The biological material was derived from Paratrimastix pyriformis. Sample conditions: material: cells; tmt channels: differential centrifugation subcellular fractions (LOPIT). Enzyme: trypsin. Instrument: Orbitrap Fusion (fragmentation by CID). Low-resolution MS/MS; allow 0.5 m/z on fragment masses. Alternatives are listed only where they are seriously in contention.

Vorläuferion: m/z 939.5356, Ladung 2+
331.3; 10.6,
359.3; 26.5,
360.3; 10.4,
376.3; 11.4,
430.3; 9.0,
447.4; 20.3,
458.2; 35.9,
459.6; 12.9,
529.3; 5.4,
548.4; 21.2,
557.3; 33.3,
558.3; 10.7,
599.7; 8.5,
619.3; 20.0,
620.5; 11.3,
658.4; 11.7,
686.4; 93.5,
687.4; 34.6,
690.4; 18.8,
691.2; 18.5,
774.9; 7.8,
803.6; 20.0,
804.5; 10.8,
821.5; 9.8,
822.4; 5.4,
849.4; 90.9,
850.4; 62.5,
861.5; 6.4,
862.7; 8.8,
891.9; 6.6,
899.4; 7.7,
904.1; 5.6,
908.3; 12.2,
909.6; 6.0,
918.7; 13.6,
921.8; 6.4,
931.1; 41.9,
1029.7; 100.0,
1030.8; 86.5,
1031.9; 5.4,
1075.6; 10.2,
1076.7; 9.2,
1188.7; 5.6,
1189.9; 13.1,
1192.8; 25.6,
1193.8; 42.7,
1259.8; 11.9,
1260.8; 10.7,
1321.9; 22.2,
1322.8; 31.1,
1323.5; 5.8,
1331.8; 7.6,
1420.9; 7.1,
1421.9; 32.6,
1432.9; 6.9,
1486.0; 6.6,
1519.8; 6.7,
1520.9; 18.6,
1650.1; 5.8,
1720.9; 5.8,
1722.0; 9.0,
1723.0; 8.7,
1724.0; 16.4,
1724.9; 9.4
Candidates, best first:
1. [TMT6plex]-EVVEYPELAATAK[TMT6plex] 99%
Mass error: +0.8 ppm; Matched intensity: 60%; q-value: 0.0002; Source protein: Dynein heavy chain 1 (PAPYR_1981, A0ABQ8UXC6); Precursor neutral mass: 1877.057 Da
Ion assignments:
331.3,a1
359.3,b1
376.3,y1
430.3,a2 or y2-17
447.4,y2
458.2,b2
529.3,a3
548.4,y3
557.3,b3
558.3,b3 isotope
619.3,y4
658.4,a4
686.4,b4
687.4,b4 isotope
690.4,y5
803.6,y6
804.5,y6 isotope
821.5,a5
849.4,b5
850.4,b5 isotope
1029.7,y8
1075.6,b7
1188.7,b8
1192.8,y9
1259.8,b9
1260.8,b9 isotope
1321.9,y10
1420.9,y11
1519.8,y12